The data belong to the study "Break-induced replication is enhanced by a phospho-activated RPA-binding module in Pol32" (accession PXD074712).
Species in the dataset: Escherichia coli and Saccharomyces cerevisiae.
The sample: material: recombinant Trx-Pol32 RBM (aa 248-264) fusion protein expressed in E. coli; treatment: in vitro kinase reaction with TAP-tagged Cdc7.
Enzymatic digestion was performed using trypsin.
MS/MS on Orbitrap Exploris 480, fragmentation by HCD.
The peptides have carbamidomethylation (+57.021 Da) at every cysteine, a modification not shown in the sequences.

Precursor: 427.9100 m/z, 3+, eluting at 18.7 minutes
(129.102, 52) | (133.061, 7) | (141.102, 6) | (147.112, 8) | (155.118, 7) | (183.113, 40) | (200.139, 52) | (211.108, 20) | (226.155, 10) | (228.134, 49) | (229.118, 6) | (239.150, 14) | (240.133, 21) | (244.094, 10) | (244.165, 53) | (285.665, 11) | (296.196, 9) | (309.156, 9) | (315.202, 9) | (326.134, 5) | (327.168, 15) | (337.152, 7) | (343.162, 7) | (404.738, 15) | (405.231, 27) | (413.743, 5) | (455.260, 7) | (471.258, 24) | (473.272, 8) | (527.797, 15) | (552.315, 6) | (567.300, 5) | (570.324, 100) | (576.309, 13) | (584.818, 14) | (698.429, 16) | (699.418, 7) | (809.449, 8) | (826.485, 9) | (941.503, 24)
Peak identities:
147.112  y1
244.165  y2
315.202  y3
473.272  y5
570.324  y6
285.665  y6 2+
826.485  y8
413.743  y8 2+
941.503  y9
471.258  y9 2+
527.797  y10 2+
584.818  y11 2+
228.134  b2
809.449  b7
405.231  b7 2+
129.102  y1-H2O
226.155  y2-H2O
455.260  y5-H2O
552.315  y6-H2O
404.738  y8-H2O 2+
576.309  y11-NH3 2+
211.108  b2-NH3
200.139  a2
229.118  int(ID)
244.094  int(DQ)
327.168  int(PGTA)
343.162  int(NID)
Suggested sequence: LNIDQKPGTAPK, 0.75 or another sequence or form, 0.25
Observed mass: 1280.708 Da